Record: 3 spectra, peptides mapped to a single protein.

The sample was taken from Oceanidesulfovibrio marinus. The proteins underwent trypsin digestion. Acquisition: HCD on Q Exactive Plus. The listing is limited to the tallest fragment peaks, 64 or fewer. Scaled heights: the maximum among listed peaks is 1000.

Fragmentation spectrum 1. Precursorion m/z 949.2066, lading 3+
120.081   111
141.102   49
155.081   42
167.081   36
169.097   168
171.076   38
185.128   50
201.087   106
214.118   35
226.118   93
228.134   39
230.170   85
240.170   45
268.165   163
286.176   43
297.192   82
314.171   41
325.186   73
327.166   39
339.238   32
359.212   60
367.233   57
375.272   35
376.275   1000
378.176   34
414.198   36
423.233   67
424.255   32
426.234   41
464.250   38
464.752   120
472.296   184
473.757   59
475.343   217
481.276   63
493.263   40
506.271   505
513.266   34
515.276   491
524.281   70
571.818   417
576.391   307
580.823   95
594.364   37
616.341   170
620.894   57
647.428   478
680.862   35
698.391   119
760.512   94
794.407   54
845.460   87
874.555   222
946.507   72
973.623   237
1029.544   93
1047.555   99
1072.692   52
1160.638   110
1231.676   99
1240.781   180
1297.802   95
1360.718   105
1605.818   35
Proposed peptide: (+229.16)-ELPEFTTLAESTGPAVVNIATVK(+229.16)
Estimated probability: 0.99
Identified fragments: y1 at 376.275 | y2 at 475.343 | y3 at 576.391 | y4 at 647.428 | y5 at 760.512 | y6 at 874.555 | y7 at 973.623 | y8 at 1072.692 | y10 at 1240.781 | y10^2 at 620.894 | y11 at 1297.802 | b1 at 359.212 | b2 at 472.296 | b4 at 698.391 | b5 at 845.460 | b6 at 946.507 | b7 at 1047.555 | b8 at 1160.638 | b9 at 1231.676 | b10 at 1360.718 | b13 at 1605.818 | b7-H2O at 1029.544 | internal PA-CO at 141.102 | internal GP at 155.081 | internal PA at 169.097 | internal LA at 185.128 | internal AE at 201.087 | internal VN at 214.118 | internal GPA at 226.118 | internal NI at 228.134 | internal PAV at 268.165 | internal TLA at 286.176 | internal LAE at 314.171 | internal GPAV at 325.186 | internal TGPA at 327.166 | internal PAVV at 367.233 | internal PAVVN at 481.276 | internal PAVVNI at 594.364 | immonium F at 120.081 | intact tag at 230.170

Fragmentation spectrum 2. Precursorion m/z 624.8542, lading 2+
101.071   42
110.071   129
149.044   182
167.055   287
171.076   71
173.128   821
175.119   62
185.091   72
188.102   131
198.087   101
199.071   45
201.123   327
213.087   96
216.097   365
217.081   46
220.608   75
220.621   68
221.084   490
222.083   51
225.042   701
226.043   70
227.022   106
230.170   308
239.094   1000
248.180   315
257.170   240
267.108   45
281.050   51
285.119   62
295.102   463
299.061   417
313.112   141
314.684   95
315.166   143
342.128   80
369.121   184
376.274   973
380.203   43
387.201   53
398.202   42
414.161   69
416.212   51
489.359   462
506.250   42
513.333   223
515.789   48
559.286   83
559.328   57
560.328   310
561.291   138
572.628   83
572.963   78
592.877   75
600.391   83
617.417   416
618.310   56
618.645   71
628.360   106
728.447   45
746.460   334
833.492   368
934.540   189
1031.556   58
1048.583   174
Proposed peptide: TVNTSEQLK(+229.16)
Estimated probability: 0.99
Identified fragments: y1 at 376.274 | y2 at 489.359 | y3 at 617.417 | y4 at 746.460 | y5 at 833.492 | y6 at 934.540 | y7 at 1048.583 | b2 at 201.123 | b3 at 315.166 | b4 at 416.212 | y3-NH3 at 600.391 | y4-H2O at 728.447 | y7-NH3 at 1031.556 | y7-H2O^2 at 515.789 | b4-H2O at 398.202 | a2 at 173.128 | immonium Q at 101.071 | intact tag at 230.170

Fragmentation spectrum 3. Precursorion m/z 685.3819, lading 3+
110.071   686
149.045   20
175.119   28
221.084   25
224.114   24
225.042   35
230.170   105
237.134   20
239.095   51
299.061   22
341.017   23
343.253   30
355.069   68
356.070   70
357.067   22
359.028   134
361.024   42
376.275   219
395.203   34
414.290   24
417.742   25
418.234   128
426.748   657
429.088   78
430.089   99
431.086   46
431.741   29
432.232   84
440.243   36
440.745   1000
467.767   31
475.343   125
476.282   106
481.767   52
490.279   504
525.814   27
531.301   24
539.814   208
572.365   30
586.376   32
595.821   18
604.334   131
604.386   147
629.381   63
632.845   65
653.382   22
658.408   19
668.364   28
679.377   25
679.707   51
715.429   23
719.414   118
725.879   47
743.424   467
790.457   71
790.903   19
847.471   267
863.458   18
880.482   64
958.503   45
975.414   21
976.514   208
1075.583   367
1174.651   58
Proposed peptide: (+229.16)-IATNNHVVEGADEVK(+229.16)
Estimated probability: 0.99
Identified fragments: y1 at 376.275 | y2 at 475.343 | y3 at 604.386 | y4 at 719.414 | y5 at 790.457 | y6 at 847.471 | y7 at 976.514 | y8 at 1075.583 | y9 at 1174.651 | b1 at 343.253 | b2 at 414.290 | b4 at 629.381 | b5 at 743.424 | b6 at 880.482 | b6^2 at 440.745 | b7^2 at 490.279 | b8^2 at 539.814 | b9^2 at 604.334 | b10^2 at 632.845 | b11^2 at 668.364 | b12^2 at 725.879 | y3-H2O at 586.376 | y7-H2O at 958.503 | b6-NH3 at 863.458 | b6-H2O^2 at 431.741 | b6-NH3^2 at 432.232 | b7-NH3^2 at 481.767 | b8-NH3^2 at 531.301 | b9-NH3^2 at 595.821 | a5 at 715.429 | precursor-H2O^3 at 679.377 | precursor-NH3^3 at 679.707 | internal HV at 237.134 | immonium H at 110.071 | intact tag at 230.170

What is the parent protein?
Probable periplasmic serine endoprotease DegP-like (DQK91_06545, A0A6P1ZJX4).

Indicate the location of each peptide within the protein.
ELPEFTTLAESTGPAVVNIATVK (42-64), TVNTSEQLK (65-73), IATNNHVVEGADEVK (122-136).

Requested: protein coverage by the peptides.
9% of the protein: 47 of 495 residues.